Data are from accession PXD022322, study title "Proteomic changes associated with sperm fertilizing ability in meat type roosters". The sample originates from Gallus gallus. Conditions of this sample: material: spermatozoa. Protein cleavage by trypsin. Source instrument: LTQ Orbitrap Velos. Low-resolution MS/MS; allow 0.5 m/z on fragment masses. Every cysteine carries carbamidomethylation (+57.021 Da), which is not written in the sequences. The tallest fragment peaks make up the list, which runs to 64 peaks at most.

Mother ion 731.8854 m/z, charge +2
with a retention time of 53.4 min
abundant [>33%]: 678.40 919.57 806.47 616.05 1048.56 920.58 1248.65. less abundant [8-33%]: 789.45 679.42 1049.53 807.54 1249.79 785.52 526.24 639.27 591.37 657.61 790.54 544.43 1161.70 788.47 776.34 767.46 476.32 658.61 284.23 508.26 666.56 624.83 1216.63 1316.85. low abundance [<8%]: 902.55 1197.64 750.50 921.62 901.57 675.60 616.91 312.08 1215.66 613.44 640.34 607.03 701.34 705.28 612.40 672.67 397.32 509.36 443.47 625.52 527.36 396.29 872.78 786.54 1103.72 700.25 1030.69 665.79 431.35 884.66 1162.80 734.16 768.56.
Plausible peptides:
* LTSLELQSDDITK (almost certain)
PTMs: none; Chemical formula: C62H107N15O25; Precursor error: -0.0 ppm; Bond coverage: 11 of 12; Source protein: Dynein axonemal intermediate chain 1 (DNAI1, A0A8V0Y1Q2); Position in protein: 279-291; Protein's organism: Gallus gallus; Observed mass: 1461.756 Da; Stretches of unproven order: D10-I11
Annotation: 284.23 (b_3-H2O), 397.32 (b_4-H2O), 476.32 (y_4), 526.24 (b_5-H2O), 544.43 (b_5), 591.37 (y_5), 616.05 (y_11-H2O++), 624.83 (y_11++), 666.56 (y_12-H2O++), 675.60 (y_12++), 678.40 (y_6), 679.42 (y_6 13C), 767.46 (b_7-H2O), 785.52 (b_7), 786.54 (b_7 13C), 788.47 (y_7-H2O), 789.45 (y_7-NH3), 790.54 (y_7-NH3 13C), 806.47 (y_7), 807.54 (y_7 13C), 901.57 (y_8-H2O), 902.55 (y_8-NH3), 919.57 (y_8), 920.58 (y_8 13C), 1030.69 (y_9-H2O), 1048.56 (y_9), 1049.53 (y_9 13C), 1161.70 (y_10), 1162.80 (y_10 13C), 1197.64 (b_11-H2O), 1215.66 (b_11), 1248.65 (y_11), 1249.79 (y_11 13C), 1316.85 (b_12)